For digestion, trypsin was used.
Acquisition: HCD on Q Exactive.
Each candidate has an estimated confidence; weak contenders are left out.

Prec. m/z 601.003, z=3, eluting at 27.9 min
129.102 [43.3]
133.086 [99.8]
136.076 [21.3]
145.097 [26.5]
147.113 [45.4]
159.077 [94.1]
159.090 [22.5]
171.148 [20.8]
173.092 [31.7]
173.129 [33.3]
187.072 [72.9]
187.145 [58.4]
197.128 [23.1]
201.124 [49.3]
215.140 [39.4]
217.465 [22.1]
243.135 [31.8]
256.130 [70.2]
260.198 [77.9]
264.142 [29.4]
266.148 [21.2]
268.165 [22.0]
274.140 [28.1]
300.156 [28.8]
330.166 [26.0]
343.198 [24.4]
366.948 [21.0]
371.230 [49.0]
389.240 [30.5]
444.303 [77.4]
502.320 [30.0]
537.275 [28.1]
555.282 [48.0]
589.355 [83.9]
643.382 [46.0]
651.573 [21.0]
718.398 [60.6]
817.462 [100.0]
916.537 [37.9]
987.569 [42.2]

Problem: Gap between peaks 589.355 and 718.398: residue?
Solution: They sit 129.043 apart, and that matches glutamate (E) (residue mass 129.043).

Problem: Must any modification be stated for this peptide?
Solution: No modification to report.

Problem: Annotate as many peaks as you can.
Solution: y1-H2O at 129.102, int(TA-CO) at 145.097, y1 at 147.113, a2 at 159.077, int(TA) at 173.092, int(SL-CO) at 173.129, b2 at 187.072, int(IT-CO) at 187.145, int(IT-H2O) at 197.128, int(SL) at 201.124, int(IT) at 215.140, int(LE) at 243.135, int(TAT-H2O) at 256.130, y2 at 260.198, int(TAT) at 274.140, b3 at 300.156, int(ESL) at 330.166, int(TIQ) at 343.198, y3-H2O at 371.230, y3 at 389.240, y4 at 502.320, b6-H2O at 555.282, y5 at 589.355, y6 at 718.398, y7 at 817.462, y8 at 916.537, y9 at 987.569

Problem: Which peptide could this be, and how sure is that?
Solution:
1. DAITATIQAVVESLELK 99%